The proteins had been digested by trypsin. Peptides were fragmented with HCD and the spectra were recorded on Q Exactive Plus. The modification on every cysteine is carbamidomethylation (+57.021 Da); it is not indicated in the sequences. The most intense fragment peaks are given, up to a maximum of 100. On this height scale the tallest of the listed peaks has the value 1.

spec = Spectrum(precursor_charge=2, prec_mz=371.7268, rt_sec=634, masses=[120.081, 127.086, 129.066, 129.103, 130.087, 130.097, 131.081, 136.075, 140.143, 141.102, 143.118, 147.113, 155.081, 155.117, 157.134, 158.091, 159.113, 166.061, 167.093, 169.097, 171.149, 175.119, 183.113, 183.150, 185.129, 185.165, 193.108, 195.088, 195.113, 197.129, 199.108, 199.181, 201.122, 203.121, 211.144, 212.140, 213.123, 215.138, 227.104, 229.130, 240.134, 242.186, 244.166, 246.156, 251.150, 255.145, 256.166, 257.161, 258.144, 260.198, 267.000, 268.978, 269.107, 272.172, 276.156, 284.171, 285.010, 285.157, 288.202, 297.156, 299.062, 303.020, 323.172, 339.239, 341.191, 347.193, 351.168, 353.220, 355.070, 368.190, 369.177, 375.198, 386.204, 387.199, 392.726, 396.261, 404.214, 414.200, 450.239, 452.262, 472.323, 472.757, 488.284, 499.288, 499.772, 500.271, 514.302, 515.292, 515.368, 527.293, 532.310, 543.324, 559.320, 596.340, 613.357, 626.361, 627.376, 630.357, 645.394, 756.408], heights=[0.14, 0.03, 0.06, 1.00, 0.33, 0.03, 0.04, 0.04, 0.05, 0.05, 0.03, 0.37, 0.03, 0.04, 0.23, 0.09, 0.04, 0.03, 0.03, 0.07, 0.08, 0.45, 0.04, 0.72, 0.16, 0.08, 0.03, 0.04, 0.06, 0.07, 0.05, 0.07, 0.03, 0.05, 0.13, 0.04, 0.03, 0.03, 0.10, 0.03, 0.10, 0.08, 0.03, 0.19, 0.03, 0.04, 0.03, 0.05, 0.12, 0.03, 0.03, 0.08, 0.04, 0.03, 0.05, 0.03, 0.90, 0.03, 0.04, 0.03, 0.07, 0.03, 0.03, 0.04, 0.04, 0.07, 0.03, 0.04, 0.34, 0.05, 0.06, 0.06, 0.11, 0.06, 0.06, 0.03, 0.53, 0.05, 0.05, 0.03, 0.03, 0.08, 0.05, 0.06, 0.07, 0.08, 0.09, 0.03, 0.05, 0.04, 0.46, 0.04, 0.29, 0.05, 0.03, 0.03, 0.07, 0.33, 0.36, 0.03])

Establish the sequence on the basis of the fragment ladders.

The precursor, m/z 371.7268 with charge state 2+, has neutral mass 741.439 Da.

y series from the C-terminal end, starting value H2O + H+ (19.018):
y1 147.113: +128.095 = K
y2 276.156: +129.043 = E
y3 347.193: +71.037 = A
y4 404.214: +57.021 = G
y5 532.310: +128.096 = K
y6 645.394: +113.084 = L/I
Beyond the last y ion, up to the whole peptide (MH+): 97.05 = P

b-ion ladder, read starting at the N-terminus, from a single proton (1.007):
b2 211.144: +210.137 = tentatively L/I + P, order unknown
b3 339.239: +128.095 = K
b4 396.261: +57.022 = G
b6 596.340: +200.079 = tentatively A + E, order unknown
Taking water and the last b ion from MH+ leaves 128.10 = K

So the match is PLKGAEK, and its mass works out to 741.438 Da. The ladders do not distinguish L from I.

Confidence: 99%
Peak identities: y1-H2O = 129.10, a2 = 183.15, y4 = 404.21, y5 = 532.31, y1 = 147.11, y6 = 645.39, y1-NH3 = 130.09, b2 = 211.14, y2-H2O = 258.14, y4-H2O = 386.20, y5-H2O = 514.30, y3 = 347.19, b6 = 596.34, y2 = 276.16, int. KGA = 257.16, b3 = 339.24, b4 = 396.26